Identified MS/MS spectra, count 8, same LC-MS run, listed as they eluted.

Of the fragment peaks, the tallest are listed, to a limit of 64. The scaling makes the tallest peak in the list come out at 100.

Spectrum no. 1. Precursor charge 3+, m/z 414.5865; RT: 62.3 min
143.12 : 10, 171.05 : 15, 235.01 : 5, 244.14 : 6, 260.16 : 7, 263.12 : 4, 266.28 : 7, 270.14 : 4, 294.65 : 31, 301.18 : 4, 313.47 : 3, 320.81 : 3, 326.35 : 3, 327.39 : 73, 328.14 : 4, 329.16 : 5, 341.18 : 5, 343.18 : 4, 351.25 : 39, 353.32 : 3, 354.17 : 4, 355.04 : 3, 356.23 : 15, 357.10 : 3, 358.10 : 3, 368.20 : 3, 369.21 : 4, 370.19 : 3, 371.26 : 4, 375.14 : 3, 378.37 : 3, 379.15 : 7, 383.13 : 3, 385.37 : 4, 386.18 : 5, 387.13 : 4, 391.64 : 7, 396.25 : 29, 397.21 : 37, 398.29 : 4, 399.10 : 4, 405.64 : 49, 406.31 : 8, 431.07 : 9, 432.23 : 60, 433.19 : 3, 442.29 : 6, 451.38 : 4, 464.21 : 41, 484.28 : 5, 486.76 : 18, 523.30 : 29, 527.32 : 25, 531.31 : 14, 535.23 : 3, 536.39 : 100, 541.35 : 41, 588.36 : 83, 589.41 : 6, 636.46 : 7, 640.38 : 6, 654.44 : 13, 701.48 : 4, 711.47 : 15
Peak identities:
m/z 260.16: y2 +IK
m/z 375.14: y3 +D
m/z 432.23: y4 +G
m/z 531.31: y5 +V
m/z 588.36: y6 +G
m/z 294.65: y6++
m/z 701.48: y7 +L
m/z 351.25: y7++
m/z 451.38: y9++ +TV
m/z 486.76: y10++ +A
m/z 536.39: y11++ +V
m/z 171.05: b2 +GI
m/z 270.14: b3 +V
m/z 341.18: b4 +A
m/z 442.29: b5 +T
m/z 541.35: b6 +V
m/z 654.44: b7 +L
m/z 711.47: b8 +G
m/z 356.23: b8++
m/z 405.64: b9++ +V
m/z 527.32: y11-H2O++
m/z 523.30: b6-H2O
m/z 636.46: b7-H2O
m/z 143.12: a2
m/z 433.19: y4 M+1
m/z 589.41: y6 M+1
Ranked matches:
1. GIVATVLGVGDIK (0.99)
Monoisotopic mass: 1240.7391 Da
Bond coverage: 10 of 12
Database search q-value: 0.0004
Order not shown by the fragments: G1-I2, I12-K13

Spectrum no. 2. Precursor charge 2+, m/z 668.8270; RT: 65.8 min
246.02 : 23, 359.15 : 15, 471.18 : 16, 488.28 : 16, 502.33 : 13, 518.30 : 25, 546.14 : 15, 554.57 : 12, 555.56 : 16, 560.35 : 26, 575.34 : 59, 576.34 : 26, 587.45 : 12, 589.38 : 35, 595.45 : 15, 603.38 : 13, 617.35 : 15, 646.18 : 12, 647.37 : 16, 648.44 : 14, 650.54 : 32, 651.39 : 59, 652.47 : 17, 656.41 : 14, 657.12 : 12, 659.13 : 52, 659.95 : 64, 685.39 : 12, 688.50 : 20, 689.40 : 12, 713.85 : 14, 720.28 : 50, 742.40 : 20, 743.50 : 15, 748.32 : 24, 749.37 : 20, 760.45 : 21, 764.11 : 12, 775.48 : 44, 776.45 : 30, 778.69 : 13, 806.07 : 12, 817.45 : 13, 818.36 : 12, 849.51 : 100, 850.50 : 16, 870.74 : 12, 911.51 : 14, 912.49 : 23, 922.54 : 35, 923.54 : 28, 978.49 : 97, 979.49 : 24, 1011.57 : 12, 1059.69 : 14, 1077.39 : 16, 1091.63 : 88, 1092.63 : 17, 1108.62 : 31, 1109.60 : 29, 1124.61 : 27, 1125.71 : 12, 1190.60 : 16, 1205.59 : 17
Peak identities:
m/z 502.33: y4
m/z 589.38: y5 +S
m/z 720.28: y6 +M
m/z 849.51: y7 +E
m/z 978.49: y8 +E
m/z 1091.63: y9 +L
m/z 1205.59: y10 +N
m/z 603.38: y10++
m/z 246.02: b2 +MN
m/z 359.15: b3 +L
m/z 488.28: b4 +E
m/z 617.35: b5 +E
m/z 748.32: b6 +M
m/z 1077.39: b9 +SEI
m/z 1190.60: b10 +L
m/z 471.18: b4-NH3
m/z 659.95: prec-H2O++
m/z 850.50: y7 M+1
m/z 979.49: y8 M+1
m/z 1092.63: y9 M+1
Ranked matches:
1. MNLEEMSEILK (0.99)
Monoisotopic mass: 1335.6414 Da
Bond coverage: 9 of 10
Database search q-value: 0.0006
Order not shown by the fragments: E8-I9

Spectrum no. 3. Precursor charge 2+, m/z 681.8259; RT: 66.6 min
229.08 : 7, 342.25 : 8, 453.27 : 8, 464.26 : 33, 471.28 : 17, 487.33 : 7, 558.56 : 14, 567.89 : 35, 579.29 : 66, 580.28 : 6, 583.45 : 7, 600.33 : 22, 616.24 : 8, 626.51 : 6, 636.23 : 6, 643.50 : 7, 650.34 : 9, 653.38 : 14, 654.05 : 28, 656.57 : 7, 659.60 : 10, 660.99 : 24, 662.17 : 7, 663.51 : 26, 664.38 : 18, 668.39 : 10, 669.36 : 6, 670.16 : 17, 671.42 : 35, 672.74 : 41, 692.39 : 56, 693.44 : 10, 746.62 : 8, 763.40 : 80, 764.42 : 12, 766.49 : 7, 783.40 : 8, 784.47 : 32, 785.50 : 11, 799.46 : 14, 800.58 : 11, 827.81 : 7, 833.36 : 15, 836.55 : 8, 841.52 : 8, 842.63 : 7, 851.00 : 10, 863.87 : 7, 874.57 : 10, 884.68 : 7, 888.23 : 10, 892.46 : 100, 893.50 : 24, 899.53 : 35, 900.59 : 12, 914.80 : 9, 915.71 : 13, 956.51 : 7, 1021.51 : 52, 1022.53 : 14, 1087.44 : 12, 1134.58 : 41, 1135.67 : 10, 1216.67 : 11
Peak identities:
m/z 464.26: y4
m/z 579.29: y5 +D
m/z 692.39: y6 +L
m/z 763.40: y7 +A
m/z 892.46: y8 +E
m/z 1021.51: y9 +E
m/z 1134.58: y10 +L
m/z 567.89: y10++
m/z 229.08: b2 +LD
m/z 342.25: b3 +L
m/z 471.28: b4 +E
m/z 600.33: b5 +E
m/z 671.42: b6 +A
m/z 784.47: b7 +L
m/z 899.53: b8 +D
m/z 956.51: b9 +G
m/z 1087.44: b10 +M
m/z 1216.67: b11 +E
m/z 453.27: b4-H2O
m/z 653.38: b6-H2O
m/z 766.49: b7-H2O
m/z 672.74: prec-H2O++
m/z 580.28: y5 M+1
m/z 693.44: y6 M+1
m/z 764.42: y7 M+1
m/z 785.50: b7 M+1
m/z 893.50: y8 M+1
m/z 900.59: b8 M+1
m/z 1022.53: y9 M+1
m/z 1135.67: y10 M+1
Ranked matches:
1. LDLEEALDGMEK (0.99)
Monoisotopic mass: 1361.6384 Da
Bond coverage: 10 of 11
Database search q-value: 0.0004
Order not shown by the fragments: L1-D2

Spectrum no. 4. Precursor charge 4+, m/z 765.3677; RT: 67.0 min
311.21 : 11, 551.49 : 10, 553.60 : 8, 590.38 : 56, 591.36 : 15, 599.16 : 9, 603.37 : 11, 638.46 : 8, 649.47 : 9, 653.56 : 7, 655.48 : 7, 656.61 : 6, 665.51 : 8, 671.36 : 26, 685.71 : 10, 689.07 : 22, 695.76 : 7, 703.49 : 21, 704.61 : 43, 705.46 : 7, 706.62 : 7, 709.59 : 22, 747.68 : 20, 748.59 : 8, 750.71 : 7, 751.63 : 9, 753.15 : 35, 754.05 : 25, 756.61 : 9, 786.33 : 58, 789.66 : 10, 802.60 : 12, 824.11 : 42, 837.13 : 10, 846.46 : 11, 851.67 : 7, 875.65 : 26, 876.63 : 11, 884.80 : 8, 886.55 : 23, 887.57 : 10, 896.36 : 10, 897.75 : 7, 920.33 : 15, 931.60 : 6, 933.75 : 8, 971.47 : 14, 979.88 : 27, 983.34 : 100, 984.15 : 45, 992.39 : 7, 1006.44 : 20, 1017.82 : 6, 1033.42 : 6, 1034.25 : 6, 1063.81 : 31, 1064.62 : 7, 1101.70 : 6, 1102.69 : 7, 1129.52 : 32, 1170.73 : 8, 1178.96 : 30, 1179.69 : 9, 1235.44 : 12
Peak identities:
m/z 590.38: y6
m/z 703.49: y7 +L
m/z 802.60: y8 +V
m/z 933.75: y9 +M
m/z 1101.70: y11 +PA
m/z 551.49: y11++
m/z 789.66: y15++
m/z 979.88: b17++
m/z 1063.81: b19++ +PA
m/z 1178.96: b21++ +MV
m/z 1235.44: b22++ +L
Ranked matches:
1. IQDSFNEAGFDWAGQKYPAMVLPGM[Oxidation]AAK (0.90)
Monoisotopic mass: 3057.4365 Da
Bond coverage: 6 of 27
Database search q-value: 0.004
Order not shown by the fragments: I1-A13, G14-Y17, P18-A19, P23-K28

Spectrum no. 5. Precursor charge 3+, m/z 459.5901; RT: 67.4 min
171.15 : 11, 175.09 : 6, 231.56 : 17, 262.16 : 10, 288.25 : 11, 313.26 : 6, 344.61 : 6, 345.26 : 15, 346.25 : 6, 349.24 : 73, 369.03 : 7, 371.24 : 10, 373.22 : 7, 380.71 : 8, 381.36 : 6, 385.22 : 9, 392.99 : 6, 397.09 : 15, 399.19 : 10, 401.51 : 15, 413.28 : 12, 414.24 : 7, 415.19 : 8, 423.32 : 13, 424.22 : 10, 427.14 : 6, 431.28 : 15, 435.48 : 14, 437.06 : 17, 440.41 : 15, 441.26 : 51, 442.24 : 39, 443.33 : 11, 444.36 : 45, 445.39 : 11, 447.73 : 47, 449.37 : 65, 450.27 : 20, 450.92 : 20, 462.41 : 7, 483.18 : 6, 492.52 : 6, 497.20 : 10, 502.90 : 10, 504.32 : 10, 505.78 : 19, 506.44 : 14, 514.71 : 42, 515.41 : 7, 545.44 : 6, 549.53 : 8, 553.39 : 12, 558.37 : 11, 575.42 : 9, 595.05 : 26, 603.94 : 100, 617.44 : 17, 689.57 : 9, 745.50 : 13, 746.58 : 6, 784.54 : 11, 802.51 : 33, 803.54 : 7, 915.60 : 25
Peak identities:
m/z 262.16: y2 +SR
m/z 349.24: y3 +S
m/z 462.41: y4 +L
m/z 575.42: y5 +I
m/z 288.25: y5++
m/z 689.57: y6 +N
m/z 380.71: y7++ +A
m/z 502.90: y9++ +ML
m/z 553.39: y10++ +T
m/z 603.94: y11++ +T
m/z 171.15: b2 +AV
m/z 373.22: b4 +TT
m/z 504.32: b5 +M
m/z 617.44: b6 +L
m/z 802.51: b8 +AN
m/z 915.60: b9 +I
m/z 514.71: b10++ +L
m/z 444.36: y4-H2O
m/z 392.99: b8-H2O++
m/z 449.37: b9-H2O++
m/z 549.53: b11-H2O++
m/z 558.37: b11++ or y5-NH3
m/z 445.39: y4-H2O M+1
m/z 803.54: b8 M+1
Ranked matches:
1. AVTTMLANILSSR (0.99)
Monoisotopic mass: 1375.7493 Da
Bond coverage: 10 of 12
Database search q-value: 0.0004
Order not shown by the fragments: A1-V2, S12-R13

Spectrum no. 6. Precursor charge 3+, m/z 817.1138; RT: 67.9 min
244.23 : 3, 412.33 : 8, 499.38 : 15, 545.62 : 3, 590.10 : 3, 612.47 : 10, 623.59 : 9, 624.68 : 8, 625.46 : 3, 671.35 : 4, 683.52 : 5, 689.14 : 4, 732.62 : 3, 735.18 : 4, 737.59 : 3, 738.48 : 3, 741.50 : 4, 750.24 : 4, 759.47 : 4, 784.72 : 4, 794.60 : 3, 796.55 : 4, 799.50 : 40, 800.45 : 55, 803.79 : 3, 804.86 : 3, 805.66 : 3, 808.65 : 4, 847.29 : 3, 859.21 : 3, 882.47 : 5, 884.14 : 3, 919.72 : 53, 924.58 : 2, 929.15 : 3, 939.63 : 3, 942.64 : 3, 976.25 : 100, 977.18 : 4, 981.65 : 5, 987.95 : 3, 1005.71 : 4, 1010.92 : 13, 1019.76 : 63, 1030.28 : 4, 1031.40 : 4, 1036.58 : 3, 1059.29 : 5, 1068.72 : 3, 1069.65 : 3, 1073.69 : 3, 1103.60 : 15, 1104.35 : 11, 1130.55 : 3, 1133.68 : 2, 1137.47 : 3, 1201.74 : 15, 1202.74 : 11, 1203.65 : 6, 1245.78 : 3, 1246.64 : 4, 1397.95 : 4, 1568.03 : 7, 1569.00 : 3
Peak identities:
m/z 244.23: y2 +PK
m/z 412.33: y4 +PA
m/z 499.38: y5 +S
m/z 612.47: y6 +I
m/z 683.52: y7 +A
m/z 882.47: y9 +AQ
m/z 689.14: y14++
m/z 1030.28: y20++
m/z 942.64: b9
m/z 1073.69: b10 +M
m/z 1201.74: b11 +Q
m/z 1397.95: b13 +PV
m/z 735.18: b14++ +A
m/z 1568.03: b15 +V
m/z 784.72: b15++
m/z 884.14: b17++ +AQ
m/z 919.72: b18++ +A
m/z 976.25: b19++ +I
m/z 1019.76: b20++ +S
m/z 1103.60: b22++ +PA
m/z 794.60: y8-NH3
m/z 924.58: b9-H2O
m/z 1010.92: b20-H2O++
m/z 1059.29: b21-H2O++
m/z 1202.74: b11 M+1
m/z 1569.00: b15 M+1
Ranked matches:
1. AVGYPVQNLMQPVAVAQAISPAPK (0.90)
Monoisotopic mass: 2448.3199 Da
Bond coverage: 12 of 23
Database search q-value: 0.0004
Order not shown by the fragments: A1-Y4, P5-L9, P12-V13, A16-Q17, P21-A22, P23-K24

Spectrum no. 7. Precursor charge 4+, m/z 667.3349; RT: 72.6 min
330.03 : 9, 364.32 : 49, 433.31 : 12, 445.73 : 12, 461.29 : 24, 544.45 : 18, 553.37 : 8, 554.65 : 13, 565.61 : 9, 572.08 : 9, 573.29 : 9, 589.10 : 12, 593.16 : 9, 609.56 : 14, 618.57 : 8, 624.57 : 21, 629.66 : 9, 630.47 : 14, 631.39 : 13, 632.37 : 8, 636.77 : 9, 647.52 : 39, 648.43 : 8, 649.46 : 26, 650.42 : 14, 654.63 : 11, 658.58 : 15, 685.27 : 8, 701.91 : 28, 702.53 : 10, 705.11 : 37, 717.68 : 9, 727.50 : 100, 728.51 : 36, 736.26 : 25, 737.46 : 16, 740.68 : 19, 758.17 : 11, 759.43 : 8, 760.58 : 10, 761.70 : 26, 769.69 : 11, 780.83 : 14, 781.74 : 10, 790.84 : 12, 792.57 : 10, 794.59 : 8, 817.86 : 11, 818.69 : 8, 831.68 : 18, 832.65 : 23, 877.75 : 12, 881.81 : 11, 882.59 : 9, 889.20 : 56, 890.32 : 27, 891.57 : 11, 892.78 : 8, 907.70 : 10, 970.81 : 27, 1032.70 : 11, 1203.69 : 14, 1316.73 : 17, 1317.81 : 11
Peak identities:
m/z 630.47: y5
m/z 727.50: y6 +P
m/z 364.32: y6++
m/z 705.11: y11++
m/z 761.70: y12++ +I
m/z 817.86: y13++ +L
m/z 461.29: b4
m/z 760.58: b7 +PSD
m/z 1032.70: b10 +SGQ
m/z 573.29: b11++ +L
m/z 832.65: b15++
m/z 889.20: b16++ +L
m/z 970.81: b17++ +Y
m/z 728.51: y6 M+1
Ranked matches:
1. LSFIPSDSGQLIM[Oxidation]EELYPNNQVR (0.90)
Monoisotopic mass: 2665.3058 Da
Bond coverage: 9 of 22
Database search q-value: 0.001
Order not shown by the fragments: L1-I4, P5-D7, S8-Q10, M13-E15, N19-R23

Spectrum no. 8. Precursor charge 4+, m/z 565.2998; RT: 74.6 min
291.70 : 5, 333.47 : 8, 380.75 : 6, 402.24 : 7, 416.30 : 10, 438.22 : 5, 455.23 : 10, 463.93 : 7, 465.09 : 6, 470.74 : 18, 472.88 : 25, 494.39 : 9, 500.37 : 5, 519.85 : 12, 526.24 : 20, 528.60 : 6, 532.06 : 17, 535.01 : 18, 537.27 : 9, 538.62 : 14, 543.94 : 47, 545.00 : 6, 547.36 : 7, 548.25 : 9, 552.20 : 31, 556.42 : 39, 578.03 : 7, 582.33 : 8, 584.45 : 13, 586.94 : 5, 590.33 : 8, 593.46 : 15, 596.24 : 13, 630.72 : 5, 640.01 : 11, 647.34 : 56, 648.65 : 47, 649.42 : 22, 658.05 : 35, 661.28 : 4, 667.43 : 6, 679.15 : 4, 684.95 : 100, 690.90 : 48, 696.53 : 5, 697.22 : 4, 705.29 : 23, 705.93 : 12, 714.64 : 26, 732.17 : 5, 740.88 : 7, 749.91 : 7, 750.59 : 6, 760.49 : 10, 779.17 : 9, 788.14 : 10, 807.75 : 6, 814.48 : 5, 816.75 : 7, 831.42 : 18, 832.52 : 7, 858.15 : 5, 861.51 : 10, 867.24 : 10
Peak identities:
m/z 590.33: y4
m/z 647.34: y5 +G
m/z 760.49: y6 +I
m/z 861.51: y7 +T
m/z 543.94: y9++ +PQ
m/z 593.46: y10++ +V
m/z 658.05: y11++ +E
m/z 714.64: y12++ +L
m/z 788.14: y13++ +F
m/z 867.24: y15++ +TG
m/z 455.23: b5
m/z 526.24: b6 +A
m/z 831.42: b9 +TGF
m/z 472.88: b10++ +L
m/z 537.27: b11++ +E
m/z 586.94: b12++ +V
m/z 749.91: b15++ +PQT
m/z 438.22: b5-NH3
m/z 667.43: b8-NH3
m/z 814.48: b9-NH3
m/z 832.52: b9 M+1
Ranked matches:
1. GIANVATGFLEVPQTIGQEWK (0.99)
Monoisotopic mass: 2257.1743 Da
Bond coverage: 11 of 20
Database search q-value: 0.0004
Order not shown by the fragments: G1-V5, T7-G8, P13-Q14, Q18-K21

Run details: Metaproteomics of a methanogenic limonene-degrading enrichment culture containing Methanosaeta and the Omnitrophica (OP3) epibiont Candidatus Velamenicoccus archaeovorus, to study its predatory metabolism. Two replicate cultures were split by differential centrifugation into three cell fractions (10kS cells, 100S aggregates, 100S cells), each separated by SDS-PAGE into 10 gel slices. Digested with trypsin. Measured on LTQ Orbitrap Velos (CID). MS2 resolution: low (0.5 m/z tolerance).